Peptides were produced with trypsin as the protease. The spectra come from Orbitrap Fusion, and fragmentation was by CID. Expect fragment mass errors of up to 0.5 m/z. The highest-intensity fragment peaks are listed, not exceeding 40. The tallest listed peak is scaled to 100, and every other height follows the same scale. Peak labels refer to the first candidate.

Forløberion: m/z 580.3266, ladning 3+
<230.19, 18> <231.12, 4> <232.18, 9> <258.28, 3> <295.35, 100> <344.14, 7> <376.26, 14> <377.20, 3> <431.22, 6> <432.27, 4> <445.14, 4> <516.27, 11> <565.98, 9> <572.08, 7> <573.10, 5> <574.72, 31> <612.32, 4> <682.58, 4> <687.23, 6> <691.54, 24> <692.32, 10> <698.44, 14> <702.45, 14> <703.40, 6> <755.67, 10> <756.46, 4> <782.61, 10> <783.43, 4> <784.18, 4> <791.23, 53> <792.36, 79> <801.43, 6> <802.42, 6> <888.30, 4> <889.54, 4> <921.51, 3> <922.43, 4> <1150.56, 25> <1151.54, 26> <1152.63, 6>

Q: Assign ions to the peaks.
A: y3++ 295.35, b1 344.14, y1 376.26, y1 13C 377.20, b3 516.27, prec-H2O+++ 574.72, y8++ 612.32, b10++ 682.58, y10++ 698.44, b4 702.45, b4 13C 703.40, b5 801.43, y6-NH3 921.51, b8 1150.56

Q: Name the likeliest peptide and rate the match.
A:
* [TMT6plex]-NTAWVSFDGRK[TMT6plex] (99%)

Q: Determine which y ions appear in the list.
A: y1, y3, y8 and y10.

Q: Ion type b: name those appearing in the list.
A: b1, b3, b4, b5, b8 and b10.

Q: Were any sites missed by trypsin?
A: Yes, 1; the enzyme did not cut after R10.

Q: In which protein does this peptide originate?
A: NAD kinase (NADK, O95544), residues 376 to 386.